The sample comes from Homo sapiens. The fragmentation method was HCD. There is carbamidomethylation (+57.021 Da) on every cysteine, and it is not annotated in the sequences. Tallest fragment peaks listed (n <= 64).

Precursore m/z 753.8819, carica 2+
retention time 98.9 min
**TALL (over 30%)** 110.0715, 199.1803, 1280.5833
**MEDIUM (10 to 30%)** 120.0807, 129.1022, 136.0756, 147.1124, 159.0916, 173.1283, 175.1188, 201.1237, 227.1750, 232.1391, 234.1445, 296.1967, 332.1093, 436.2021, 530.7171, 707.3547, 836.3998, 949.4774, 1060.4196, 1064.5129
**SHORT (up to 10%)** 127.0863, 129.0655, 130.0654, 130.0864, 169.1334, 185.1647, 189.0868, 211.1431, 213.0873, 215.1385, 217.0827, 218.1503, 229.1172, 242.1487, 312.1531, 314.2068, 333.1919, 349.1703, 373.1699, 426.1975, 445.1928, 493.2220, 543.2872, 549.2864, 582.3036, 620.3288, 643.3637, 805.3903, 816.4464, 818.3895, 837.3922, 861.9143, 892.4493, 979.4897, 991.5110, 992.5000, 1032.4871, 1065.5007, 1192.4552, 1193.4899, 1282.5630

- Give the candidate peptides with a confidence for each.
  LISEDIESAISDSK, probability 99%

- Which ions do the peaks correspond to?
  a2 (199.1803), y12 (1280.5833), y1-H2O (129.1022), y8 (836.3998), b2 (227.1750), y1 (147.1124), y2 (234.1445), internal-IS (201.1237), y10 (1064.5129), y4 (436.2021), internal-SED (332.1093), y7 (707.3547), internal-IS-CO (173.1283), b3-H2O (296.1967), y9 (949.4774), y1-NH3 (130.0864), y5 (549.2864), internal-SE (217.0827), b3 (314.2068), y6 (620.3288), internal-SE-CO (189.0868), internal-ISED (445.1928), y3 (349.1703), internal-DI (229.1172), y8-H2O (818.3895)

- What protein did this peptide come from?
  Epidermal growth factor receptor kinase substrate 8 (EPS8, Q12929), residues 175 to 188.

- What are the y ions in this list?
  y1, y2, y3, y4, y5, y6, y7, y8, y9, y10 and y12.

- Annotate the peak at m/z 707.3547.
  For m/z 707.3547, the assignment is y7: the last 7 residues (SAISDSK), charge 1+.